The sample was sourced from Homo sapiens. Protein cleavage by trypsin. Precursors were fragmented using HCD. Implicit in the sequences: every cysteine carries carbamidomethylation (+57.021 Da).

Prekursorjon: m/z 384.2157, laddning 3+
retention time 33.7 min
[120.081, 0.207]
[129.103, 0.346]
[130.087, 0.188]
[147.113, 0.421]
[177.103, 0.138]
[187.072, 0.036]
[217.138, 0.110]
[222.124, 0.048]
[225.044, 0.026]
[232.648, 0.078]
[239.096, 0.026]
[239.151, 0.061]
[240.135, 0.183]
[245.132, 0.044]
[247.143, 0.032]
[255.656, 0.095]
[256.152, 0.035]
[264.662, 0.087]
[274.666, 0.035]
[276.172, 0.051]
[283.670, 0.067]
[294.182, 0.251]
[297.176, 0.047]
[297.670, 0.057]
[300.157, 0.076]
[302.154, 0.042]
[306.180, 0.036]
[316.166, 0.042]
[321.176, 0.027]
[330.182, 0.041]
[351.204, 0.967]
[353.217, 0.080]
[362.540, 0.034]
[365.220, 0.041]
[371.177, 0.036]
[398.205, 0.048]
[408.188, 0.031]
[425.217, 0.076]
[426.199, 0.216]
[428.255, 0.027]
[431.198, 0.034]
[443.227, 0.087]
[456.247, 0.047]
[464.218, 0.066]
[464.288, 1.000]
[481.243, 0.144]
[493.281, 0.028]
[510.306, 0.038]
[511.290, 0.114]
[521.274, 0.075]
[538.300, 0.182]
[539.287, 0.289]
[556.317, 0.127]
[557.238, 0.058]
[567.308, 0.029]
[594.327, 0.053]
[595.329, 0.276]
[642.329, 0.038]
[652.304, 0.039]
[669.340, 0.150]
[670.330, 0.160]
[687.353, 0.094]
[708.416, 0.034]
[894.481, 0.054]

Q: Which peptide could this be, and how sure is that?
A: QKGELMIGFK (confident)

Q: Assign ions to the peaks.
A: {"y4": 464.288, "y3": 351.204, "y1": 147.113, "y1-H2O": 129.103, "b5-NH3": 539.287, "y5": 595.329, "y2": 294.182, "b4-NH3": 426.199, "immonium F": 120.081, "y1-NH3": 130.087, "b2-NH3": 240.135, "b5-H2O": 538.300, "b6-NH3": 670.330, "b6-H2O": 669.340, "internal LM-CO": 217.138, "b6": 687.353, "b4": 443.227, "y4²⁺": 232.648, "internal GEL": 300.157, "b4-H2O": 425.217, "b2-H2O": 239.151, "y8": 894.481, "y2-H2O": 276.172, "internal LM": 245.132, "internal MIG": 302.154, "internal GE": 187.072, "internal GELM": 431.198, "y6": 708.416, "internal KGEL": 428.255}

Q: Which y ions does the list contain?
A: y1, y2, y3, y4, y5, y6 and y8.

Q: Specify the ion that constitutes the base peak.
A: The ion observed at m/z 464.288 is y4. It represents the last 4 residues (IGFK), charge 1+.